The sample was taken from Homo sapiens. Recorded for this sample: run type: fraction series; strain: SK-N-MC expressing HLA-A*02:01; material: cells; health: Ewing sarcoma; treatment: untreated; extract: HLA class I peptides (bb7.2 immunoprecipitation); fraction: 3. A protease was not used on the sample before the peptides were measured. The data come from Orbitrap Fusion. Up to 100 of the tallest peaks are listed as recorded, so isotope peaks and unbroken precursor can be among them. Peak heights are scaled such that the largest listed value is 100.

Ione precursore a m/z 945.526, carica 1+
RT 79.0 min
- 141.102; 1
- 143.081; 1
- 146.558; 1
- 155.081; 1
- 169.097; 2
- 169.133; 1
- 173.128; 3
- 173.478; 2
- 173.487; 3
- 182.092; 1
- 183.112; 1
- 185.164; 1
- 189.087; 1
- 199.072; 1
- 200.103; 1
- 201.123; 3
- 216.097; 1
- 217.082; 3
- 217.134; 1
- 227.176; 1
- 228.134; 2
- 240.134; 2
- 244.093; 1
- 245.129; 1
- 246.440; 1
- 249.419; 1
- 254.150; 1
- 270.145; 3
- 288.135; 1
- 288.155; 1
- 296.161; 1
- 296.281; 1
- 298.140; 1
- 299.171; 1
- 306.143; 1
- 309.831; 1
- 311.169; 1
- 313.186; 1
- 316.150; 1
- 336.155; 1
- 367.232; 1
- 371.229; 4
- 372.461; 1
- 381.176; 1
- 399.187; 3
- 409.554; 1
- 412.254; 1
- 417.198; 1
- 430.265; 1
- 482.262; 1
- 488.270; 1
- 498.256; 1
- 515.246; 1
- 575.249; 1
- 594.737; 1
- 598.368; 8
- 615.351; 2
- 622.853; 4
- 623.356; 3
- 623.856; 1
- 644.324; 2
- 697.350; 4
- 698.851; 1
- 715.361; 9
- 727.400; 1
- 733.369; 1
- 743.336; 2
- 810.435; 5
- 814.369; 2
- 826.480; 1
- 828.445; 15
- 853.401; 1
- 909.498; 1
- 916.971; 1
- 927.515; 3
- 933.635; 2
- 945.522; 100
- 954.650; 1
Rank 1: SLSEVQALV
Estimated confidence: 99%
PTMs: none
Calculated monoisotopic mass: 944.5179 Da
Bonds covered: 7 of 8
Source protein: BTB/POZ domain-containing protein 7 (BTBD7, Q9P203)
Measured neutral mass: 944.519 Da
Residues the ladder does not order: S1-L2
Ion assignments:
m/z 173.13: a_2
m/z 201.12: b_2
m/z 288.16: b_3
m/z 298.14: internal SEV-H2O
m/z 299.17: internal VQA
m/z 313.19: internal QAL
m/z 316.15: internal SEV
m/z 399.19: b_4-H2O
m/z 412.25: y_4-H2O
m/z 417.20: b_4
m/z 430.27: y_4
m/z 498.26: b_5-H2O
m/z 644.32: b_6
m/z 697.35: b_7-H2O
m/z 715.36: b_7
m/z 727.40: y_7-H2O
m/z 810.44: b_8-H2O
m/z 828.45: b_8
m/z 927.52: p-H2O
m/z 945.52: p